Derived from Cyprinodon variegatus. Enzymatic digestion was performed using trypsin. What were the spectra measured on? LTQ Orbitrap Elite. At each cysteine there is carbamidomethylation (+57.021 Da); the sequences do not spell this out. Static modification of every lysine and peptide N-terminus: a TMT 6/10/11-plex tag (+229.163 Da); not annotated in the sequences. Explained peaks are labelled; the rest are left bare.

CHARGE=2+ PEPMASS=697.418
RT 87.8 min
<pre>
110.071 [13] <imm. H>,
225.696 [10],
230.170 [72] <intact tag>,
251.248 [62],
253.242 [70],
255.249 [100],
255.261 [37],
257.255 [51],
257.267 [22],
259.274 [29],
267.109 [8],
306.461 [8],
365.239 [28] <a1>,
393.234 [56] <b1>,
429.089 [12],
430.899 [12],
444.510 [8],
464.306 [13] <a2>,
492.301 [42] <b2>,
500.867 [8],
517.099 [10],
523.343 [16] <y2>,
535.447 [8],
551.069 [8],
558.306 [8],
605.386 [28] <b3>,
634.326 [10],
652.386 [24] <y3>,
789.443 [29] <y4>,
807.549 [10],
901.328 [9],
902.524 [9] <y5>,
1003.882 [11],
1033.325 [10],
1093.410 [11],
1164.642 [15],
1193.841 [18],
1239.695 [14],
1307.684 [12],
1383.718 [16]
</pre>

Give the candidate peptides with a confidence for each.
YVIHEFK, firm

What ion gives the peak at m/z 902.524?
m/z 902.524: y5, the last 5 residues (IHEFK), charge 1+.

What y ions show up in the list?
y2, y3, y4 and y5.

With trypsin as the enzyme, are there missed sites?
There are none.

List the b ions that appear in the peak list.
b1, b2 and b3.